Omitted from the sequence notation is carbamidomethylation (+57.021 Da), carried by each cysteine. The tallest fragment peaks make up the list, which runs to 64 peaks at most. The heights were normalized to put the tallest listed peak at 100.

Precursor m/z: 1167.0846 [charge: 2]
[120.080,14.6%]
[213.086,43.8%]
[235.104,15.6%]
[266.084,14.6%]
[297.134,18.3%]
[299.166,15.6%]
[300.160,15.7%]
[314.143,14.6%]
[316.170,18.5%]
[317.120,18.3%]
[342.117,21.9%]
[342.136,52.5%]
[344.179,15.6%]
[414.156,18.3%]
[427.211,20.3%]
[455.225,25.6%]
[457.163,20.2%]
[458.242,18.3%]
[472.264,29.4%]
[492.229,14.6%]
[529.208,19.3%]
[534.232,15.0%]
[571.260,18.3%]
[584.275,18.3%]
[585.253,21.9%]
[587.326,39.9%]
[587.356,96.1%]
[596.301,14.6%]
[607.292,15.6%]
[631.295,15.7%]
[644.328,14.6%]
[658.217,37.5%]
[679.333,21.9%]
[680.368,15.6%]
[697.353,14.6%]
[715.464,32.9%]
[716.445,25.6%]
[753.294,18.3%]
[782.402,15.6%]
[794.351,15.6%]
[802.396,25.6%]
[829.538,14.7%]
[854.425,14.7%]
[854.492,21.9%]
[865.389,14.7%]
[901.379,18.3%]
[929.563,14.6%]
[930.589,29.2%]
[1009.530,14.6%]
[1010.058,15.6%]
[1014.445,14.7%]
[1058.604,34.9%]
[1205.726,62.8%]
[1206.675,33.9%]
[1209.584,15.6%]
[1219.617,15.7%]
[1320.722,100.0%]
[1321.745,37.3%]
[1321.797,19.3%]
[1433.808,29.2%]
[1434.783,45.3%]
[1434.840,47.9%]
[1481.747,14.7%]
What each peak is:
120.080 imm. F
344.179 int(ETL)
414.156 b4
587.356 y5
753.294 b7-18
865.389 b15-17(2+)
929.563 y8
1058.604 y9
1320.722 y11
1433.808 y12
Interpretation: DSNPDEIEIDFETLKPTTLR (fairly high, 90%)
Modified residues: none
Molecular formula: C101H161N25O38
Mass error: +4.8 ppm
Matched intensity: 23%
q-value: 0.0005
Source protein: Bromodomain-containing protein 3 (BRD3, Q15059)
Protein positions: 608-627
Observed mass: 2332.155 Da
Order taken from the database: D1-P4, D5-E8, D10-F11, T13-K15, P16-R20

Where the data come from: organism=Homo sapiens. Tryptic peptides from 4 µg cell lysate, injected onto 2 m monolithic silica C18 capillary column (100 µm i.d.), 8 h gradient at 500 nL/min, TripleTOF 5600. Sample details: material: induced pluripotent stem cells; strain: 32R1-P32. The peptides come from proteins digested with trypsin. The measurements were made on TripleTOF 5600.